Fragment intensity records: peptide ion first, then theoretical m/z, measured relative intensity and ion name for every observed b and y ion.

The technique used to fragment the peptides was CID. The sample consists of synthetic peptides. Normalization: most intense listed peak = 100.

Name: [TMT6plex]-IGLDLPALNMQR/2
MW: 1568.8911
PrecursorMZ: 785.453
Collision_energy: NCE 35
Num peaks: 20
343.254 11 b1
400.276 7 b2
434.218 2 y3
513.360 8 b3
548.261 3 y4
628.387 100 b4
661.345 3 y5
732.382 4 y6
741.471 32 b5
829.435 30 y7
838.524 2 b6
909.561 9 b7
942.519 92 y8
1022.645 8 b8
1057.546 49 y9
1136.688 5 b9
1170.630 5 y10
1227.651 24 y11
1267.728 2 b10
1395.787 6 b11

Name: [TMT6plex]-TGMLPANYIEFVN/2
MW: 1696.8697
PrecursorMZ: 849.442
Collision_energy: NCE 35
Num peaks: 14
379.198 2 y3
508.240 4 y4
519.280 4 b3
621.324 4 y5
632.364 24 b4
784.388 100 y6
800.454 4 b6
914.497 2 b7
1066.520 14 y9
1077.560 8 b8
1179.604 2 y10
1190.644 16 b9
1319.687 14 b10
1466.755 10 b11

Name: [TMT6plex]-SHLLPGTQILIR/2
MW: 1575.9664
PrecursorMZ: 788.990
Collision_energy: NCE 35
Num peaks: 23
317.202 7 b1
401.287 1 y3
454.261 18 b2
532.309 5 b8++
567.345 40 b3
588.851 8 b9++
630.893 2 y11++
642.430 2 y5
645.393 3 b10++
680.429 61 b4
701.935 1 b11++
743.477 4 y6
777.482 1 b5
800.499 4 y7
834.503 1 b6
897.552 100 y8
1010.636 33 y9
1063.610 2 b8
1123.720 16 y10
1176.694 2 b9
1260.779 10 y11
1289.778 2 b10
1402.862 5 b11

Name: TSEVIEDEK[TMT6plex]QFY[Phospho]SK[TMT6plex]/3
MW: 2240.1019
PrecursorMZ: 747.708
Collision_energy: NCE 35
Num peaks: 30
318.130 7 b3
353.672 2 y3++
376.276 34 y1
417.198 19 b4
427.207 18 y4++
463.308 69 y2
491.236 13 y5++
530.282 19 b5
630.830 25 b9++
659.325 10 b6
669.865 55 y6++
694.859 49 b10++
706.337 91 y3
734.386 28 y7++
768.393 38 b11++
774.352 9 b7
791.900 70 y8++
853.406 48 y4
856.421 62 y9++
889.908 53 b12++
903.394 13 b8
912.963 100 y10++
933.424 12 b13++
962.497 22 y11++
981.464 3 y5
1027.018 11 y12++
1070.534 1 y13++
1260.652 11 b9
1338.722 12 y6
1388.711 5 b10

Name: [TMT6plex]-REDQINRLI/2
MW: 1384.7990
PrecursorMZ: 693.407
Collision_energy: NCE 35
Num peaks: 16
379.703 1 b4++
386.271 12 b1
401.287 2 y3
436.245 3 b5++
493.267 5 b6++
500.775 2 y8++
515.330 11 y4
571.317 51 b7++
627.859 44 b8++
628.414 70 y5
630.341 100 b3
756.473 88 y6
758.399 6 b4
871.484 16 b5
985.526 5 b6
1000.542 9 y8

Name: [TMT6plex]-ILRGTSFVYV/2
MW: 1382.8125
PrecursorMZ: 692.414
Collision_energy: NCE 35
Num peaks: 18
281.150 12 y2
343.254 11 b1
385.758 2 b5++
429.274 5 b6++
456.338 12 b2
502.808 38 b7++
552.342 84 b8++
612.439 7 b3
614.318 1 y5
633.874 100 b9++
669.461 10 b4
770.509 1 b5
857.541 2 b6
928.489 10 y8
1004.609 15 b7
1041.573 14 y9
1103.677 44 b8
1266.741 3 b9

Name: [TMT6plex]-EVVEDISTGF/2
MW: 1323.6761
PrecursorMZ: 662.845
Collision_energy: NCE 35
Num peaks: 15
223.108 6 y2
324.155 14 y3
359.213 3 b1
411.187 47 y4
458.281 8 b2
524.271 22 y5
557.350 14 b3
639.298 17 y6
686.392 6 b4
768.341 6 y7
801.419 17 b5
914.503 100 b6
1001.535 36 b7
1102.583 11 b8
1159.604 6 b9

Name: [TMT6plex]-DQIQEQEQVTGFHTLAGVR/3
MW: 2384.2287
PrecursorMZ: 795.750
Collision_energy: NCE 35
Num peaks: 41
258.169 7 y5++
331.209 10 y3
345.197 7 b1
377.222 8 y7++
402.246 9 y4
450.756 4 y8++
473.256 18 b2
479.267 10 y9++
515.330 23 y5
529.791 30 y10++
579.325 9 y11++
586.340 46 b3
616.378 42 y6
643.354 8 y12++
707.875 8 y13++
714.398 76 b4
753.437 45 y7
771.905 7 y14++
836.426 2 y15++
843.441 43 b5
885.436 29 b13++
900.505 22 y8
935.960 20 b14++
957.526 62 y9
971.500 37 b6
992.502 15 b15++
1021.027 6 y18++
1028.021 24 b16++
1056.532 9 b17++
1058.574 100 y10
1100.542 33 b7
1106.066 27 b18++
1157.643 26 y11
1228.601 16 b8
1285.701 11 y12
1327.669 16 b9
1414.744 2 y13
1428.717 6 b10
1485.738 3 b11
1632.807 6 b12
1671.845 1 y15

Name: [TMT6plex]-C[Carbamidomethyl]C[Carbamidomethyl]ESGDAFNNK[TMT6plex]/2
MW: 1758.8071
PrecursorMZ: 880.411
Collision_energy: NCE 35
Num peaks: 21
376.276 11 y1
390.201 6 b1
490.319 9 y2
550.232 5 b2
604.362 12 y3
679.274 22 b3
685.814 2 y10++
751.430 14 y4
766.306 9 b4
822.467 91 y5
823.328 34 b5
937.494 8 y6
938.355 100 b6
994.516 12 y7
1009.392 12 b7
1081.548 22 y8
1156.460 9 b8
1210.590 6 y9
1270.503 8 b9
1370.621 9 y10
1384.546 9 b10

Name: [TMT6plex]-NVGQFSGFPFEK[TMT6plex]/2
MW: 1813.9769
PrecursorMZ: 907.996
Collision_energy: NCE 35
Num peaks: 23
344.213 19 b1
376.276 21 y1
443.282 17 b2
500.303 10 b3
505.318 10 y2
594.319 1 y8++
628.362 30 b4
652.387 4 y3
749.440 100 y4
775.430 24 b5
862.462 19 b6
896.508 7 y5
919.484 13 b7
953.529 23 y6
1040.561 31 y7
1066.552 57 b8
1163.605 2 b9
1187.630 24 y8
1310.673 6 b10
1315.688 5 y9
1372.710 32 y10
1439.716 19 b11
1471.778 11 y11

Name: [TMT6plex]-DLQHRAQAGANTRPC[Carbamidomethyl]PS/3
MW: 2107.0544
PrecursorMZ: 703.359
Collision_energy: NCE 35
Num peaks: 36
203.103 2 y2
345.197 27 b1
359.171 1 y6++
362.203 3 b4++
363.133 2 y3
440.254 15 b5++
458.281 12 b2
460.186 7 y4
475.772 10 b6++
515.740 1 y10++
539.801 11 b7++
575.320 8 b8++
579.770 1 y11++
586.340 30 b3
603.831 12 b9++
615.288 3 y12++
616.287 10 y5
639.349 13 b10++
693.339 5 y13++
696.371 5 b11++
717.335 9 y6
723.399 11 b4
746.895 10 b12++
761.868 18 y14++
824.945 17 b13++
825.898 10 y15++
831.378 8 y7
873.471 8 b14++
879.500 3 b5
882.440 100 y16++
902.415 6 y8
950.537 2 b6
959.436 24 y9
1030.474 15 y10
1158.532 5 y11
1229.569 16 y12

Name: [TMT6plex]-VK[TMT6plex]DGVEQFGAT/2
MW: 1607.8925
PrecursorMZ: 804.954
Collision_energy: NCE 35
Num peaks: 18
248.124 2 y3
329.239 3 b1
479.310 3 b5++
523.251 2 y5
543.832 14 b6++
607.861 35 b7++
652.294 6 y6
681.395 34 b8++
686.497 14 b2
709.906 100 b9++
745.424 68 b10++
751.362 7 y7
858.545 2 b4
957.613 5 b5
1086.656 4 b6
1214.714 3 b7
1280.668 3 y10
1361.783 1 b8

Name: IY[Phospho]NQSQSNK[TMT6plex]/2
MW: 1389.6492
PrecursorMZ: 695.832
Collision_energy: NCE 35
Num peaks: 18
357.121 23 b2
376.276 26 y1
396.724 3 y5++
460.754 3 y6++
471.164 24 b3
490.319 29 y2
517.775 15 y7++
577.351 80 y3
599.223 45 b4
639.290 21 y8++
686.255 100 b5
705.409 30 y4
792.441 58 y5
814.313 30 b6
901.345 11 b7
920.500 15 y6
1015.388 13 b8
1034.543 37 y7

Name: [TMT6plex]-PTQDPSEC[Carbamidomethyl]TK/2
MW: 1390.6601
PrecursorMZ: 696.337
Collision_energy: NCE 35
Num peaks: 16
248.160 6 y2
312.637 4 y5++
408.191 8 y3
428.271 4 b2
533.229 2 y9++
537.234 8 y4
556.329 4 b3
624.266 4 y5
671.356 100 b4
721.319 60 y6
836.345 4 y7
855.441 8 b6
984.484 8 b7
1065.452 4 y9
1144.514 4 b8
1245.562 4 b9